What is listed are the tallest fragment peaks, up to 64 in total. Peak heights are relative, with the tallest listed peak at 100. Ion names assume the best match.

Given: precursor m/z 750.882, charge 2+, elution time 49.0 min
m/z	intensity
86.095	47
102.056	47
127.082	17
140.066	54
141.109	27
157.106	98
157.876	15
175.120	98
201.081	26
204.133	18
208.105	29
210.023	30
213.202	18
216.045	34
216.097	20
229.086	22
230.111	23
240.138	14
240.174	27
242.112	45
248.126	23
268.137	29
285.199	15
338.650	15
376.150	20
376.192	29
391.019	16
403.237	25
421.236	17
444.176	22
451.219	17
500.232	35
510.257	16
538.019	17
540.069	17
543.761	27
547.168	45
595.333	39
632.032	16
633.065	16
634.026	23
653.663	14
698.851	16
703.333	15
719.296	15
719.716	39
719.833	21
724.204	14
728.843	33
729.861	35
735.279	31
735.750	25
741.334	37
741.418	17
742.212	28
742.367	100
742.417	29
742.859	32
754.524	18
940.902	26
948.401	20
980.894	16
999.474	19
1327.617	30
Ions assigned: y1 (175.120), b8 (999.474), b8^2 (500.232), y11-NH3 (1327.617), b2-NH3 (268.137), prec-NH3^2 (742.367), imm L/I (86.095), imm E (102.056)
Putative IDs:
1. RQWEQAAELVDR, tentative

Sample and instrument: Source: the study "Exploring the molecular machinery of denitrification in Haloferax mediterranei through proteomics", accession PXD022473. Sample organism: Haloferax mediterranei ATCC 33500. Conditions of this sample: strain: R-4 (ATCC 33500); material: membrane fraction (detergent micelles); genotype: wild type; treatment: anaerobic with 50 mM nitrate (denitrifying); time: 6 days anaerobic incubation; medium: 20% salt water with 0.5% yeast extract; extract: Triton X-100 solubilised membrane proteins; method: reversed-phase peptide LC, positive ESI QTOF, Auto MS/MS. enzyme=trypsin. Fragmentation: CID.